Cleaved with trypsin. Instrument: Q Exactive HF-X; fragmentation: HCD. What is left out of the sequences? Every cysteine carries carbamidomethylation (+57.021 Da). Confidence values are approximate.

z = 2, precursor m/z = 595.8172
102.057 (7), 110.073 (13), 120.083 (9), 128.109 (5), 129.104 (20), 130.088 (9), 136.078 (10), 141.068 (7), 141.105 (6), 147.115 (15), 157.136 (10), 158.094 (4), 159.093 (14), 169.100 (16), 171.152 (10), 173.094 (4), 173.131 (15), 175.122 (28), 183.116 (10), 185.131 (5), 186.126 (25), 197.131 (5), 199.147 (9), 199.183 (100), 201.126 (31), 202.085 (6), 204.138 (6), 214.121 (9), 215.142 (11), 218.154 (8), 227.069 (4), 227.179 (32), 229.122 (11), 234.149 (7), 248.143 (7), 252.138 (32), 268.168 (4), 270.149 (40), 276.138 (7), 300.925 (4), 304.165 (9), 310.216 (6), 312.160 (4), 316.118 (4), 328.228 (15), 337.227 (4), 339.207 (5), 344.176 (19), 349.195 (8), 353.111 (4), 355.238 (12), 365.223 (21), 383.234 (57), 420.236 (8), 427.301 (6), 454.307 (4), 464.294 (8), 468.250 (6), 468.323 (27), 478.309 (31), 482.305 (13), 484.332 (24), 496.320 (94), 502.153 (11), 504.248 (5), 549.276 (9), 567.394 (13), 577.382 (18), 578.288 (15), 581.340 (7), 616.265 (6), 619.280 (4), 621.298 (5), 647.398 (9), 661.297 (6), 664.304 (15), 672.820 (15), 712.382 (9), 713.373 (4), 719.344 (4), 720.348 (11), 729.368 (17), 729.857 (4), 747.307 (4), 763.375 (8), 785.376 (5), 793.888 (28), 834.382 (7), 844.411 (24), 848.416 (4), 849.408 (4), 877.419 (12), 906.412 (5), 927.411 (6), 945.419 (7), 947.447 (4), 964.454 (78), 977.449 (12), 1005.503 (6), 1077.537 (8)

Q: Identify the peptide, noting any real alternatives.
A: IISNVDEAMAK, probability 99%

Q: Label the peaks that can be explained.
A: 102.057 imm. E, 129.104 y1-H2O, 130.088 y1-NH3, 147.115 y1, 199.183 a2, 201.126 y2-NH3, 218.154 y2, 227.179 b2, 316.118 int. DEA, 349.195 y3, 420.236 y4, 549.276 y5, 664.304 y6, 763.375 y7, 877.419 y8, 964.454 y9, 1077.537 y10

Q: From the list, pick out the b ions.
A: b2.

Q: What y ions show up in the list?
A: y1, y2, y3, y4, y5, y6, y7, y8, y9 and y10.

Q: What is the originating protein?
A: Ethanolamine carboxysome structural protein, BMC family (eutL, A0A1D2L255, Brochothrix thermosphacta), residues 15 to 25.

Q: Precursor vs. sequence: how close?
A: Against the calculated m/z of 595.8079, the error is +15.6 ppm.